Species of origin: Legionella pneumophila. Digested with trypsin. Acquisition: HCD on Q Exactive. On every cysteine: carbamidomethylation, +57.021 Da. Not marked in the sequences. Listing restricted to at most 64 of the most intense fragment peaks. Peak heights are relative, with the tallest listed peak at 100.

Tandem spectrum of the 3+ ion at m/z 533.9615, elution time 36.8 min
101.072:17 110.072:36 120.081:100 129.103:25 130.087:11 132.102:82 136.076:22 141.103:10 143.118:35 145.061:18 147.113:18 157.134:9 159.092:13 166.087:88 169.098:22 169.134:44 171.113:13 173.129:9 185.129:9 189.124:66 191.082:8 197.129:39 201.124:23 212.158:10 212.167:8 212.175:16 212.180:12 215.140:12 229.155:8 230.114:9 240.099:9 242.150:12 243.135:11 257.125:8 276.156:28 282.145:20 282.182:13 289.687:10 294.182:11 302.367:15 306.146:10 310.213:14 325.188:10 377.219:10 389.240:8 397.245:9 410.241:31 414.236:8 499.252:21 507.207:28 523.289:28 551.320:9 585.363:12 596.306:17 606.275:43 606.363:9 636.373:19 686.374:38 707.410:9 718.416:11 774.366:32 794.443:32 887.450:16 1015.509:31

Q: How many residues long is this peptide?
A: 15 residues.

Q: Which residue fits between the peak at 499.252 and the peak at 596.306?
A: The gap comes to 97.054. The residue that fits is proline (P), residue mass 97.053.

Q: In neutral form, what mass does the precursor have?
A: 1598.863 Da; that is (m/z − 1.00728) times 3.

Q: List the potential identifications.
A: LEQQPPISALGTAFK
Estimated probability: 0.90

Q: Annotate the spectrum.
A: 120.08: immonium F, 794.44: y8+, 523.29: y5+, 129.10: y1-H2O+, 499.25: b4+, 636.37: y6+, 147.11: y1+, 101.07: immonium Q, 596.31: b5+, 242.15: internal ALG, 215.14: a2+, 294.18: y2+, 130.09: y1-NH3+, 243.14: b2+, 707.41: y7+, 230.11: internal GTA, 551.32: y11++